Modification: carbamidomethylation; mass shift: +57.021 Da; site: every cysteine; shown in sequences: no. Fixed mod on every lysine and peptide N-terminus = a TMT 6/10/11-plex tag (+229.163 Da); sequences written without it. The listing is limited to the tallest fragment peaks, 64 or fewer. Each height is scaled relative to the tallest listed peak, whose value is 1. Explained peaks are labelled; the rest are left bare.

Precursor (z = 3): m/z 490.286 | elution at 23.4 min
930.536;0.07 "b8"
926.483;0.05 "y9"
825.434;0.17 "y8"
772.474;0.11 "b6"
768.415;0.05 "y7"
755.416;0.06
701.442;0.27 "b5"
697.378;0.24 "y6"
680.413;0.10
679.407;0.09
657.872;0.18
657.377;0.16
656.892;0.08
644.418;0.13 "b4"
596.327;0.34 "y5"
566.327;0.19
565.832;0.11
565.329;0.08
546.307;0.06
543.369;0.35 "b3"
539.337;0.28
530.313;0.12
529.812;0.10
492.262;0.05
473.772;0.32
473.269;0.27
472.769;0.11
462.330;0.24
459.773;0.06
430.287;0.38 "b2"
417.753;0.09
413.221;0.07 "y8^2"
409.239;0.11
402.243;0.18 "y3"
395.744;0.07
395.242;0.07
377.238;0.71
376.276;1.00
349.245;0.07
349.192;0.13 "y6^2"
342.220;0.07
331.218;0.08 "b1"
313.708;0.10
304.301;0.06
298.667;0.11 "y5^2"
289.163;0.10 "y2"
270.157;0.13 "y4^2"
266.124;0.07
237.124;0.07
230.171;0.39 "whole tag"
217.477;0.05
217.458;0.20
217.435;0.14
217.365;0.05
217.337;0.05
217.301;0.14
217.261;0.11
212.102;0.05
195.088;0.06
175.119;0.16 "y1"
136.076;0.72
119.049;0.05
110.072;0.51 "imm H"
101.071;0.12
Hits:
1. TVLTGATGHLNR (confidence 0.99)
Theoretical neutral mass: 1467.8361 Da | Matched intensity: 37% | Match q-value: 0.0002 | Protein's organism: Rattus norvegicus | Neutral mass: 1467.836 Da

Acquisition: Taxon: Rattus norvegicus. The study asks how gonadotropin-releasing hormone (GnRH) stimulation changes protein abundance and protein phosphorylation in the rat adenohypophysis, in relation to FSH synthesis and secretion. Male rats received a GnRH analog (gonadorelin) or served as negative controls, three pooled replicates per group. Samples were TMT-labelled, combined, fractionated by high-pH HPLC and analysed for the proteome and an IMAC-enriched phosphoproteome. Sample conditions: material: adenohypophysis; multiplexed conditions: negative control and GnRH (gonadorelin) treated. Enzyme: trypsin. Mass spectrometer Q Exactive HF, fragmentation HCD.